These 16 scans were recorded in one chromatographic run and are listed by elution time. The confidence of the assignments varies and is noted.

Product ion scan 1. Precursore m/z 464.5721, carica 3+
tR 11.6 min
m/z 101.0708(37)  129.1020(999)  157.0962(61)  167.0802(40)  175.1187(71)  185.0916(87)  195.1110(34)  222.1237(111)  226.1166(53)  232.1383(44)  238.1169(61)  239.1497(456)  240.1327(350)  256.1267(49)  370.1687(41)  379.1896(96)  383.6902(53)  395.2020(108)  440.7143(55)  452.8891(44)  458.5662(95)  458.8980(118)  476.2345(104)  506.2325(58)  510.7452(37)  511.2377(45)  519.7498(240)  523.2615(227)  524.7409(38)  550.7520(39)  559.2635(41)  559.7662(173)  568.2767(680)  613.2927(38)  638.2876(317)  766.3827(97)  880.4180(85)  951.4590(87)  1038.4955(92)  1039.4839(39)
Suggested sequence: QKPSANKDQYGR (0.99)
Elemental formula: C58H94N20O20
Calculated mass: 1390.6953 Da
Intensity explained: 75%
Backbone bonds with an ion: 10 of 11
Cleavage: one end was not made by the enzyme
Order not shown by the fragments: Q1-K2
Marked peaks:
y(1) 175.1187
y(2) 232.1383
y(3) 395.2020
y(4) 523.2615
y(5) 638.2876
y(6) 766.3827
y(6)++ 383.6902
y(7) 880.4180
y(7)++ 440.7143
y(8) 951.4590
y(8)++ 476.2345
y(9) 1038.4955
y(9)++ 519.7498
y(10)++ 568.2767
y(10)+++ 379.1896
y(4)-NH3 506.2325
y(9)-H2O++ 510.7452
y(9)-NH3++ 511.2377
y(10)-NH3++ 559.7662
b(2)-H2O 239.1497
b(2)-NH3 240.1327
a(1) 101.0708
precursor-H2O+++ 458.5662
precursor-NH3+++ 458.8980
int(PS-CO) 157.0962
int(PS-H2O) 167.0802
int(PS) 185.0916
int(PSA-H2O) 238.1169
int(PSA) 256.1267
int(PSAN) 370.1687
int(PSANKD) 613.2927

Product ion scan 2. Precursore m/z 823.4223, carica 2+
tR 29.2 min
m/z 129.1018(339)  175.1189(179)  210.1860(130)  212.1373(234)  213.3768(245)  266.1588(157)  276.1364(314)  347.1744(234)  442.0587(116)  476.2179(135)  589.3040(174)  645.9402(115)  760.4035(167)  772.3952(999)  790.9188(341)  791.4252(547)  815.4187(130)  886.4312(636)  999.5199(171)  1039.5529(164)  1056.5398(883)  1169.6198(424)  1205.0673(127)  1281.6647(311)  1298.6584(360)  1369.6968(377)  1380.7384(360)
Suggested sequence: M[Oxidation]KAELGINPGSEQVR selected as M+1 (0.99)
Elemental formula: C68H117N21O24S
Calculated mass: 1643.8301 Da
Intensity explained: 76%
Backbone bonds with an ion: 8 of 14
Order not shown by the fragments: M1-K2, P9-V14
Marked peaks:
y(1) 175.1189
y(7) 772.3952
y(8) 886.4312
y(9) 999.5199
y(10) 1056.5398
y(11) 1169.6198
y(12) 1298.6584
y(13) 1369.6968
b(2) 276.1364
b(3) 347.1744
b(4) 476.2179
b(5) 589.3040
y(12)-NH3 1281.6647
b(2)-CH4SO 212.1373
precursor-CH4SO++ 790.9188
precursor-CH4SO++ 13C 791.4252

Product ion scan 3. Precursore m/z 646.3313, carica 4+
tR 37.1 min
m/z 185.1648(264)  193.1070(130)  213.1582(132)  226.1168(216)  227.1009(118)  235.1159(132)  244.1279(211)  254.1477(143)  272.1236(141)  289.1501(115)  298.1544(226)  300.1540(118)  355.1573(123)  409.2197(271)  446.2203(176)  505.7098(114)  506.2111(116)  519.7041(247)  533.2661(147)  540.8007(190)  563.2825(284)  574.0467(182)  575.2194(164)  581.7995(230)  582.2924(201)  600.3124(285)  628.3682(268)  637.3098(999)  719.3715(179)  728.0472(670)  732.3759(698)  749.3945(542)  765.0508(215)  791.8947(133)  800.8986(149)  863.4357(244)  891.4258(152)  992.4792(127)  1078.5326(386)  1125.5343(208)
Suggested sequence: N[Deamidated]GVQPGNISLHPAGIPHGPHPGAAER selected as M+1 (0.80)
Marked peaks:
y(6) 600.3124
y(9) 891.4258
y(9)++ 446.2203
y(11) 1125.5343
y(11)++ 563.2825
y(15)++ 732.3759
y(16)++ 800.8986
y(22)+++ 728.0472
b(3) 272.1236
y(6)-H2O 582.2924
y(7)-H2O 719.3715
y(16)-H2O++ 791.8947
a(3) 244.1279
int(PAG) 226.1168

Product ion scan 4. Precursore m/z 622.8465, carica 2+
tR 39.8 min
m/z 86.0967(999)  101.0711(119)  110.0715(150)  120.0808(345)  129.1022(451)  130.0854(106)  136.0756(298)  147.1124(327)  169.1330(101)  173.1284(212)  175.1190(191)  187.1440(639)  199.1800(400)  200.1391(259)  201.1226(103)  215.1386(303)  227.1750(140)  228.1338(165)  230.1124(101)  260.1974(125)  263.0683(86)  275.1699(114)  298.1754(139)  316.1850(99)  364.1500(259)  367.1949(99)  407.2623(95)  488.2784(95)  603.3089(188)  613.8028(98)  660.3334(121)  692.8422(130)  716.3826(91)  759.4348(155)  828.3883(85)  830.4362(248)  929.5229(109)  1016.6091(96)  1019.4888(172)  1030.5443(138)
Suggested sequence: TLTVNLN[Deamidated]NVQK (0.95)
Elemental formula: C53H93N15O19
Calculated mass: 1243.6772 Da
Intensity explained: 59%
Backbone bonds with an ion: 8 of 10
Order not shown by the fragments: T1-L2, N8-V9
Marked peaks:
y(1) 147.1124
y(2) 275.1699
y(4) 488.2784
y(5) 603.3089
y(6) 716.3826
y(7) 830.4362
y(9) 1030.5443
b(2) 215.1386
b(3) 316.1850
y(1)-H2O 129.1022
y(1)-NH3 130.0854
b(3)-H2O 298.1754
a(2) 187.1440
int(TV-CO) 173.1284
int(NL-CO) 200.1391
int(TV) 201.1226
int(NL) 228.1338
Imm-L/I 86.0967
Imm-Q 101.0711

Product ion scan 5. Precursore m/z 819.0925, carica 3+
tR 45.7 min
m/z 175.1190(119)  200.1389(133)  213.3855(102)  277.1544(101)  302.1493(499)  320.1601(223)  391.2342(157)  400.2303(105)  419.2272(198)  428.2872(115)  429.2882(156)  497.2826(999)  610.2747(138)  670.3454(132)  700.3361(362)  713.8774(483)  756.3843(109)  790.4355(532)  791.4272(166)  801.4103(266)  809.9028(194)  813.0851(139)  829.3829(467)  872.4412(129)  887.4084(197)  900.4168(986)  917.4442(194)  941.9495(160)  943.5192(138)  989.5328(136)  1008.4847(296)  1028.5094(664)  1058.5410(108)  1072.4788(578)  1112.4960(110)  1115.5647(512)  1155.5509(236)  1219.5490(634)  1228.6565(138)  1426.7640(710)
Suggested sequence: RQAASADEAKPTLGDANDALQALK selected as M+1 (0.90)
Elemental formula: C102H172N32O38
Calculated mass: 2453.2510 Da
Intensity explained: 44%
Backbone bonds with an ion: 9 of 23
Protein match: Small ribosomal subunit protein bS1 (SAMN05192540_0069, A0A1H4J1W1)
Order not shown by the fragments: R1-D7, P11-T12, A16-A19, L20-K24
Marked peaks:
y(9) 943.5192
y(10) 1058.5410
y(11) 1115.5647
y(12) 1228.6565
y(14) 1426.7640
y(14)++ 713.8774
b(7) 700.3361
b(8) 829.3829
b(9) 900.4168
b(10) 1028.5094
b(13)++ 670.3454
b(15)++ 756.3843
b(19)++ 941.9495
precursor-NH3+++ 813.0851
int(AK) 200.1389

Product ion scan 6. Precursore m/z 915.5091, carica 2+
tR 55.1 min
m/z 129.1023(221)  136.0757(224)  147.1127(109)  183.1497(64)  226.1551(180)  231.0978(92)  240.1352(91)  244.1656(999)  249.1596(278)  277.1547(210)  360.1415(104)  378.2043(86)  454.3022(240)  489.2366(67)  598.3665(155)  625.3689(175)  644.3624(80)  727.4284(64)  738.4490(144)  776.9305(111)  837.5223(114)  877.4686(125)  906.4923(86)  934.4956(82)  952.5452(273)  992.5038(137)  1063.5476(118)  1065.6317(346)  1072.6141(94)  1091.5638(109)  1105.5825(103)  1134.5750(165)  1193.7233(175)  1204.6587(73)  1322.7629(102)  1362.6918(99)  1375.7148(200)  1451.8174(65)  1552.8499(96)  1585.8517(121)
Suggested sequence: YLTEEKLDVLGNPLPK selected as M+1 (0.99)
Elemental formula: C84H137N19O26
Calculated mass: 1827.9982 Da
Intensity explained: 83%
Backbone bonds with an ion: 12 of 15
Order not shown by the fragments: Y1-L2, G11-N12, P13-L14
Marked peaks:
y(1) 147.1127
y(2) 244.1656
y(4) 454.3022
y(6) 625.3689
y(7) 738.4490
y(8) 837.5223
y(9) 952.5452
y(10) 1065.6317
y(11) 1193.7233
y(12) 1322.7629
y(13) 1451.8174
y(14) 1552.8499
y(14)++ 776.9305
b(2) 277.1547
b(3) 378.2043
b(7) 877.4686
b(8) 992.5038
b(9) 1091.5638
b(10) 1204.6587
b(12) 1375.7148
b(14) 1585.8517
y(1)-H2O 129.1023
y(2)-H2O 226.1551
b(4)-H2O 489.2366
a(2) 249.1596
precursor-NH3++ 906.4923
int(TE) 231.0978
int(TEE) 360.1415
Imm-Y 136.0757

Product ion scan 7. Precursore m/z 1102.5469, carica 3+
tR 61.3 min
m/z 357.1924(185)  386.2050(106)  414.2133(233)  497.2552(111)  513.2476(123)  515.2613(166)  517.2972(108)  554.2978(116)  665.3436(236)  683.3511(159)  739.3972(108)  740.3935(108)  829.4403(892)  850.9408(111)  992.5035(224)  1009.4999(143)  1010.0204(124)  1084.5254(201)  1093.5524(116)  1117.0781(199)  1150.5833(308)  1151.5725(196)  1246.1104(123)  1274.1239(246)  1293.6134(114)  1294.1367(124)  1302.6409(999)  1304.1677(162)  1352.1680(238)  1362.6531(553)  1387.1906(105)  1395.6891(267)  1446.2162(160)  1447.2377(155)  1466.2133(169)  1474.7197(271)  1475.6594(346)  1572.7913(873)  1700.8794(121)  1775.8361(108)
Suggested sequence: GLWGTSVGGEETLTSEKPLPDSAYPSQLQEK selected as M+1 (0.90)
Elemental formula: C145H226N36O52
Calculated mass: 3303.6147 Da
Intensity explained: 72%
Backbone bonds with an ion: 14 of 30
Protein match: argininosuccinate synthase (SAMN05192540_0694, A0A1H4K0Z5)
Order not shown by the fragments: G1-W3, G9-L13, T14-E16, P18-L19, P20-D21, S22-A23, P25-Q27, L28-K31
Marked peaks:
y(4) 517.2972
y(7) 829.4403
y(8) 992.5035
y(10) 1150.5833
y(12) 1362.6531
y(14) 1572.7913
y(15) 1700.8794
y(15)++ 850.9408
y(18)++ 1009.4999
y(23)++ 1274.1239
y(24)++ 1302.6409
y(25)++ 1352.1680
y(26)++ 1395.6891
y(27)++ 1446.2162
y(28)++ 1474.7197
b(3) 357.1924
b(4) 414.2133
b(5) 515.2613
y(3)-H2O 386.2050
y(24)-NH3++ 1294.1367
y(28)-NH3++ 1466.2133
b(5)-H2O 497.2552
b(7)-H2O 683.3511

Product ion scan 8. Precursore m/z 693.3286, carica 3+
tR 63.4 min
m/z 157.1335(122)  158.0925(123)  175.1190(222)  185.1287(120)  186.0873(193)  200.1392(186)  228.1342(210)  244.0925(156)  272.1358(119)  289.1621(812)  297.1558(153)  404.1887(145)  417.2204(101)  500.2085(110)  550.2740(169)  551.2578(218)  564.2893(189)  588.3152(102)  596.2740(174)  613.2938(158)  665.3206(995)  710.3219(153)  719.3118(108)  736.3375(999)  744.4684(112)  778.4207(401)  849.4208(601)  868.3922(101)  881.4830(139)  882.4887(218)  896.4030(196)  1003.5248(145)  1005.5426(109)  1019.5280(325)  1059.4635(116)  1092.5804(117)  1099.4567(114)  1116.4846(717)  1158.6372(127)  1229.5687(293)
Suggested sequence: ASVNSHNWYGLLANFN[Deamidated]NR (0.98)
Elemental formula: C92H132N28O28
Calculated mass: 2076.9766 Da
Intensity explained: 59%
Backbone bonds with an ion: 11 of 17
Order not shown by the fragments: A1-H6, A13-N14
Marked peaks:
y(1) 175.1190
y(2) 289.1621
y(3) 404.1887
y(4) 551.2578
y(6) 736.3375
y(7) 849.4208
y(9) 1019.5280
b(6) 596.2740
b(7) 710.3219
b(8) 896.4030
b(9) 1059.4635
b(10) 1116.4846
b(11) 1229.5687
y(1)-NH3 158.0925
y(2)-NH3 272.1358
y(6)-NH3 719.3118
b(10)-NH3 1099.4567
int(LA-CO) 157.1335
int(LA) 185.1287
int(AN) 186.0873

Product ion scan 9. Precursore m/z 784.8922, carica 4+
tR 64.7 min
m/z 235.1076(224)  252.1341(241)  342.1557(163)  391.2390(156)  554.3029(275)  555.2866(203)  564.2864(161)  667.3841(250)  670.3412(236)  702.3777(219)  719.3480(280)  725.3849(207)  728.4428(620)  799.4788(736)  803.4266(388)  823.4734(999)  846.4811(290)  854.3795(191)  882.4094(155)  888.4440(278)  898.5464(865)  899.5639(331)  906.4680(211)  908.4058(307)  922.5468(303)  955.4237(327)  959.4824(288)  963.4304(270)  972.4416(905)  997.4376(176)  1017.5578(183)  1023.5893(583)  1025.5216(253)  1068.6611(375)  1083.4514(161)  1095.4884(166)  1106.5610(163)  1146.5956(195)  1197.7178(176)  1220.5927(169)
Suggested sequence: FGHTYLYDGGTGQRFDQPATVGVIYMLK selected as M+2 (0.90)
Elemental formula: C144H212N36O41S
Calculated mass: 3133.5331 Da
Intensity explained: 38%
Backbone bonds with an ion: 12 of 27
Protein match: DNA-directed RNA polymerase subunit beta (rpoB, A0ABU7IY37)
Order not shown by the fragments: F1-H3, T4-L6, G9-D16, P18-A19, G22-V23, M26-K28
Marked peaks:
y(3) 391.2390
y(4) 554.3029
y(5) 667.3841
y(7) 823.4734
y(8) 922.5468
y(9) 1023.5893
b(3) 342.1557
b(6) 719.3480
b(7) 882.4094
b(8) 997.4376
b(16)++ 908.4058
b(17)++ 972.4416
b(17)-H2O++ 963.4304

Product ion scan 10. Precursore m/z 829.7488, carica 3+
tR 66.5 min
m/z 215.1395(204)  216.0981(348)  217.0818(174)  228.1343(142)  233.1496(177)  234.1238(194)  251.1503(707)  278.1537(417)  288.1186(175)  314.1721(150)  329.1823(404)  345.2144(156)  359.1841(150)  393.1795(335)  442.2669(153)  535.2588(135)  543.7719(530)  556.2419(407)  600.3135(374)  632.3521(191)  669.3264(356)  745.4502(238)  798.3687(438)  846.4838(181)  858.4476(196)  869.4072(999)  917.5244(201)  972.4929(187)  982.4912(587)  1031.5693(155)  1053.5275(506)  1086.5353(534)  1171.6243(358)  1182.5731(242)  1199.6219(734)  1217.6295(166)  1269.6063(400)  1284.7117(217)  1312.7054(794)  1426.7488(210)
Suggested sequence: LHPLGNLTANGESEALAELYDMK selected as M+1 (0.99)
Elemental formula: C108H172N28O37S
Calculated mass: 2485.2159 Da
Intensity explained: 65%
Backbone bonds with an ion: 15 of 22
Order not shown by the fragments: L1-H2, P3-N6, L7-T8, G11-E12, M22-K23
Marked peaks:
y(2) 278.1537
y(3) 393.1795
y(4) 556.2419
y(5) 669.3264
y(6) 798.3687
y(7) 869.4072
y(8) 982.4912
y(9) 1053.5275
y(10) 1182.5731
y(11) 1269.6063
b(2) 251.1503
b(6) 632.3521
b(8) 846.4838
b(9) 917.5244
b(10) 1031.5693
b(12) 1217.6295
b(12)-H2O 1199.6219
b(12)-H2O++ 600.3135
int(LT) 215.1395
int(ES) 217.0818
int(NL) 228.1343
int(SEA) 288.1186
int(EAL) 314.1721
int(NLT) 329.1823

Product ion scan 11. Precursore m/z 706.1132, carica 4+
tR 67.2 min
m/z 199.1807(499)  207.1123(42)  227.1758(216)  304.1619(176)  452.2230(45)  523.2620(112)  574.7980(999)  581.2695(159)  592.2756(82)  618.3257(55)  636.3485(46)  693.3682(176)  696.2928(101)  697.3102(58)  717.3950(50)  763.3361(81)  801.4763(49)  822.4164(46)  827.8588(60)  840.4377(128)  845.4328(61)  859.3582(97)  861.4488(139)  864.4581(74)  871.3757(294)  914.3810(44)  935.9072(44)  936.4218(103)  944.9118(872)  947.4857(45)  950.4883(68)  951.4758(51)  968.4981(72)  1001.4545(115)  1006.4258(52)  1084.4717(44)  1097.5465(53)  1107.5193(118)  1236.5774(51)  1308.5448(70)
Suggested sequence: LKNVQLAYNFPSSM[Oxidation]IEQFGLSNFR selected as M+2 (0.85)
Elemental formula: C128H195N33O37S
Calculated mass: 2818.4112 Da
Intensity explained: 13%
Backbone bonds with an ion: 6 of 23
Order not shown by the fragments: L1-I15, S21-R24
Marked peaks:
y(4) 523.2620
y(5) 636.3485
y(6) 693.3682
y(7) 840.4377
y(8) 968.4981
y(9) 1097.5465
y(8)-H2O 950.4883
y(8)-NH3 951.4758

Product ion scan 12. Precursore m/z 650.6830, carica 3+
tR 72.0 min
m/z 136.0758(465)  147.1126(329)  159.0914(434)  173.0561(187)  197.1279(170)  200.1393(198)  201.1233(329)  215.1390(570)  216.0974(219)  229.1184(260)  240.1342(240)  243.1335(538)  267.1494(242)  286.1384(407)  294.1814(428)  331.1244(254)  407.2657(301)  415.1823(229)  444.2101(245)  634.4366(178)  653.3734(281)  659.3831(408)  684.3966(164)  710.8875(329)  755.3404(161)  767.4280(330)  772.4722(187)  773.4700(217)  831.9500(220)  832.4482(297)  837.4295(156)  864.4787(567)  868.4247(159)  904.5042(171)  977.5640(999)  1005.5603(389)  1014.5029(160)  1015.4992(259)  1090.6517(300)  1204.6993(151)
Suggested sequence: GDIEIDTNILDDKVLFK selected as M+2 (0.99)
Elemental formula: C87H142N20O30
Calculated mass: 1947.0201 Da
Intensity explained: 64%
Backbone bonds with an ion: 12 of 16
Protein match: Glutamate--tRNA ligase (gltX, A0A223V483)
Order not shown by the fragments: G1-D2, D11-V14
Marked peaks:
y(1) 147.1126
y(2) 294.1814
y(3) 407.2657
y(7) 864.4787
y(8) 977.5640
y(9) 1090.6517
y(10) 1204.6993
y(11)++ 653.3734
y(12)++ 710.8875
y(13)++ 767.4280
y(14)++ 831.9500
b(2) 173.0561
b(3) 286.1384
b(4) 415.1823
int(DI-CO) 201.1233
int(IE-CO) 215.1390
int(TN) 216.0974
int(DI) 229.1184
int(IE) 243.1335
int(DTN) 331.1244
int(IDTN) 444.2101
y(14)++ 13C 832.4482

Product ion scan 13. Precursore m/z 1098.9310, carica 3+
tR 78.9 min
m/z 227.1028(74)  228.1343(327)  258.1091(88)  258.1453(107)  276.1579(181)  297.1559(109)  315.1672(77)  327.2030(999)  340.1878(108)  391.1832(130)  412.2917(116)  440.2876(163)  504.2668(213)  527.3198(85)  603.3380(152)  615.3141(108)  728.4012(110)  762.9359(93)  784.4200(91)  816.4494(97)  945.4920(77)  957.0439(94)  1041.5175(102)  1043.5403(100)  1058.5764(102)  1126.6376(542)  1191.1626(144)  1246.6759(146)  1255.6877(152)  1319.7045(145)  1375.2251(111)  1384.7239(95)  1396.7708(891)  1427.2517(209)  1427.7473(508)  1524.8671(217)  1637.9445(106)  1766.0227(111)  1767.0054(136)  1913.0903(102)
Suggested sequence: VINLSQEQEPEIFGAIKPGAILENVVLDEK selected as M+2 (0.99)
Elemental formula: C148H242N36O48
Calculated mass: 3291.7602 Da
Intensity explained: 92%
Backbone bonds with an ion: 19 of 29
Order not shown by the fragments: V1-N3, P10-I12, G14-A15, P18-I21, N24-V25, E29-K30
Marked peaks:
y(2) 276.1579
y(3) 391.1832
y(4) 504.2668
y(5) 603.3380
y(7) 816.4494
y(8) 945.4920
y(9) 1058.5764
y(13) 1396.7708
y(14) 1524.8671
y(14)++ 762.9359
y(15) 1637.9445
y(17) 1766.0227
y(18) 1913.0903
y(18)++ 957.0439
y(21)++ 1126.6376
y(22)++ 1191.1626
y(24)++ 1319.7045
y(26)++ 1427.2517
b(3) 327.2030
b(4) 440.2876
b(5) 527.3198
b(7) 784.4200
b(9) 1041.5175
y(2)-H2O 258.1453
y(23)-NH3++ 1246.6759
y(25)-NH3++ 1375.2251
a(4) 412.2917
int(EP) 227.1028
int(IN) 228.1343
int(QE) 258.1091
int(NLS-H2O) 297.1559
int(NLS) 315.1672
int(PEI) 340.1878
int(PEIFGA) 615.3141
y(26)++ 13C 1427.7473

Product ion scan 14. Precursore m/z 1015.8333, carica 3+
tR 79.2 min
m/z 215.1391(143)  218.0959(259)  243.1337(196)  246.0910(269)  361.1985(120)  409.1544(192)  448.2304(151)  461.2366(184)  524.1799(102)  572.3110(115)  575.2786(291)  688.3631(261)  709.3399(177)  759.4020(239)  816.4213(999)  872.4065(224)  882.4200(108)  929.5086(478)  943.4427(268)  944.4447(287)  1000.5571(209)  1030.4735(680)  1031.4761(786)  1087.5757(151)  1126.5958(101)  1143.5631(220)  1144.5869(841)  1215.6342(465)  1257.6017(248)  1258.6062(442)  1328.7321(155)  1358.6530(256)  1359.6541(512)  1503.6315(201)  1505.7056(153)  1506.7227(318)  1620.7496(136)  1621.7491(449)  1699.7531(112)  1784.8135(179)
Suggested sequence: ELLSFYEYDGDNGPVISGSALGALNGEQK selected as M+2 (0.85)
Elemental formula: C134H203N33O48
Calculated mass: 3042.4458 Da
Intensity explained: 38%
Backbone bonds with an ion: 12 of 28
Protein match: Elongation factor Tu (tuf, A0ABU7IWV9)
Order not shown by the fragments: E1-L2, L3-E7, Y8-G13, P14-V15, I16-S17, S19-A20, G26-K29
Marked peaks:
y(4) 461.2366
y(5) 575.2786
y(6) 688.3631
y(7) 759.4020
y(8) 816.4213
y(9) 929.5086
y(11) 1087.5757
y(12) 1144.5869
b(2) 243.1337
b(7) 882.4200
b(13) 1503.6315
b(15) 1699.7531
y(12)-H2O 1126.5958
b(5)-H2O 572.3110
a(2) 215.1391

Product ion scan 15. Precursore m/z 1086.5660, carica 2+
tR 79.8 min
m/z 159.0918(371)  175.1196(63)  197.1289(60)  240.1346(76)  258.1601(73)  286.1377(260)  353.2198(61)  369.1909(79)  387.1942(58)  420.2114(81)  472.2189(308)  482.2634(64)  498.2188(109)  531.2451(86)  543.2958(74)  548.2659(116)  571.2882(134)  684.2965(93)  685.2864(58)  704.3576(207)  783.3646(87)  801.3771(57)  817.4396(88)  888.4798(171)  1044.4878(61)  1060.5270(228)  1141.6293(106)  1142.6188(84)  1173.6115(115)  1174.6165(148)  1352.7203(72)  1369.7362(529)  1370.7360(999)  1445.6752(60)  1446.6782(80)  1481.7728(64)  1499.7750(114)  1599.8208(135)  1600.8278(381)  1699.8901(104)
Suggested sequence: DGIWVTEPVLGDALGVQTGDK selected as M+2 (0.99)
Elemental formula: C96H152N24O33
Calculated mass: 2169.0954 Da
Intensity explained: 77%
Backbone bonds with an ion: 11 of 20
Order not shown by the fragments: D1-I3, T6-E7, P8-V9, G11-D12, G15-V16, T18-K21
Marked peaks:
y(4) 420.2114
y(5) 548.2659
y(7) 704.3576
y(8) 817.4396
y(9) 888.4798
y(11) 1060.5270
y(12) 1173.6115
y(14) 1369.7362
y(16) 1599.8208
b(3) 286.1377
b(4) 472.2189
b(5) 571.2882
b(7) 801.3771
y(5)-NH3 531.2451
b(7)-H2O 783.3646
a(5) 543.2958
int(PV) 197.1289
int(PVLGD) 482.2634
Imm-W 159.0918
y(12) 13C 1174.6165
y(14) 13C 1370.7360
y(16) 13C 1600.8278

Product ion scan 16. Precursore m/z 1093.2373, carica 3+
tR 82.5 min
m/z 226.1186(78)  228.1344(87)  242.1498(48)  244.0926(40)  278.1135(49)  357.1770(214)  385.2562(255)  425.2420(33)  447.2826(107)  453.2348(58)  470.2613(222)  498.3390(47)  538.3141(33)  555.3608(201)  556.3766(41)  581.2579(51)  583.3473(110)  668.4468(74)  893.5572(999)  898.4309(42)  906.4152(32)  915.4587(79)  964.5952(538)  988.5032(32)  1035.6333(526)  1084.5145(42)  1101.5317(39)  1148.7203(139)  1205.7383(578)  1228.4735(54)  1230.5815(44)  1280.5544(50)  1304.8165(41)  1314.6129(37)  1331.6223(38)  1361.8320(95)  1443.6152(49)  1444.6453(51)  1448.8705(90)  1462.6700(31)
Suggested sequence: LNELISNMWETM[Oxidation]YNASGVGLAAPQIGLPIR selected as M+3 (0.85) / LNELISNMWETM[Oxidation]YN[Deamidated]ASGVGLAAPQIGLPIR selected as M+2 (0.05)
Elemental formula: C145H232N38O44S2
Calculated mass: 3273.6526 Da
Intensity explained: 91%
Backbone bonds with an ion: 20 of 29
Order not shown by the fragments: L1-N2, S6-M8, M12-A15, P23-Q24, P28-R30
Marked peaks for the leading candidate:
y(3) 385.2562
y(4) 498.3390
y(5) 555.3608
y(6) 668.4468
y(8) 893.5572
y(8)++ 447.2826
y(9) 964.5952
y(10) 1035.6333
y(11) 1148.7203
y(12) 1205.7383
y(13) 1304.8165
y(14) 1361.8320
y(15) 1448.8705
b(2) 228.1344
b(3) 357.1770
b(4) 470.2613
b(5) 583.3473
b(8) 915.4587
b(9) 1101.5317
b(10) 1230.5815
b(11) 1331.6223
b(4)-NH3 453.2348
b(8)-NH3 898.4309
b(9)-NH3 1084.5145
b(11)-NH3 1314.6129
int(PQ) 226.1186
int(QI) 242.1498
int(NE) 244.0926
int(YN) 278.1135

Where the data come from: This sample is of Maribacter sp. MAR_2009_72 origin. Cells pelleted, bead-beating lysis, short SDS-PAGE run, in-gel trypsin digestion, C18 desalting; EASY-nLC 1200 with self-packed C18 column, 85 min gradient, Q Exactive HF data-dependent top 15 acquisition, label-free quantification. Sample details: strain: MAR_2009_72 (DSM 29384); material: cells; medium: HaHa_100V with 0.3 g/L casamino acids; treatment: galactose; dose: 2 g/L; time: harvest at OD600 0.25. Digestion: trypsin. How were the spectra acquired? On Q Exactive HF, using HCD.